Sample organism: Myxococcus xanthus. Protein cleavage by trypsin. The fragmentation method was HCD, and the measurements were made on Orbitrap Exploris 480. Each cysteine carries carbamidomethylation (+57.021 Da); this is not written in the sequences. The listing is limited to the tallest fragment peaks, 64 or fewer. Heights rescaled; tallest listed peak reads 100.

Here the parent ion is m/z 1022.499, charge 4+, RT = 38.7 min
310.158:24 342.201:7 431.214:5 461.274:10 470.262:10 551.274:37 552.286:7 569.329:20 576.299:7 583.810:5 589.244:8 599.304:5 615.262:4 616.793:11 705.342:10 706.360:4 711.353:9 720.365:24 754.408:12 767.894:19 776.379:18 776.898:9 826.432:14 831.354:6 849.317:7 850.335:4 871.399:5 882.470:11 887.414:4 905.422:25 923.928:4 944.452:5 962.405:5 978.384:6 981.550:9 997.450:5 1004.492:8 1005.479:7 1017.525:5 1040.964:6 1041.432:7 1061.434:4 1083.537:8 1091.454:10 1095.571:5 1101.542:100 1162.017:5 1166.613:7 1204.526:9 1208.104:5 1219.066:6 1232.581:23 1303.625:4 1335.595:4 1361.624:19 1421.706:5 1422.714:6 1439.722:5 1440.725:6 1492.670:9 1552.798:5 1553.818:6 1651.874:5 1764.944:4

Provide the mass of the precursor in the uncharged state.
The expression (m/z − 1.00728) × 4 evaluates to 4085.967 Da.

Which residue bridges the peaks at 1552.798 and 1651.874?
The gap equals 99.076 and corresponds to valine (V), which has a residue mass of 99.068.

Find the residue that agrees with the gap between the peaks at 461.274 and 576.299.
The spacing comes out at 115.025. That corresponds to aspartate (D), residue mass 115.027.

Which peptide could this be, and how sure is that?
IEVQVGQQVNAGDTLVILESM(ox)K(bio)MEMPVEAEDGGTVK, 90%

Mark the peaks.
342.201 = b3+ | 461.274 = y5+ | 470.262 = b4+ | 551.274 = y11++ | 569.329 = b5+ | 576.299 = y6+ | 589.244 = internal SM(ox)K(bio) | 615.262 = internal K(bio)ME | 616.793 = y12++ | 705.342 = y7+ | 754.408 = b7+ | 776.379 = y8+ | 882.470 = b8+ | 887.414 = y9-H2O+ | 905.422 = y9+ | 923.928 = y15++ | 981.550 = b9+ | 997.450 = y16++ | 1004.492 = y10+ | 1040.964 = y17++ | 1083.537 = y11-H2O+ | 1095.571 = b10+ | 1101.542 = y11+ | 1162.017 = y19++ | 1166.613 = b11+ | 1232.581 = y12+ | 1361.624 = y13+ | 1421.706 = b14-H2O+ | 1422.714 = b14-H2O+ isotope | 1439.722 = b14+ | 1440.725 = b14+ isotope | 1492.670 = y14+ | 1552.798 = b15+ | 1651.874 = b16+ | 1764.944 = b17+

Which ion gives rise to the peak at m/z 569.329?
m/z 569.329: b5+, the first 5 residues (IEVQV), charge 1+.

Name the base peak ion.
Ion y11+ is the peak at m/z 1101.542: the last 11 residues (PVEAEDGGTVK), charge 1+.

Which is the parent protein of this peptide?
Acetyl-CoA carboxylase biotin carboxyl carrier protein subunit (BHS09_27985, Q1A7N3), residues 15 to 50.

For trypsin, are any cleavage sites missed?
Zero missed sites.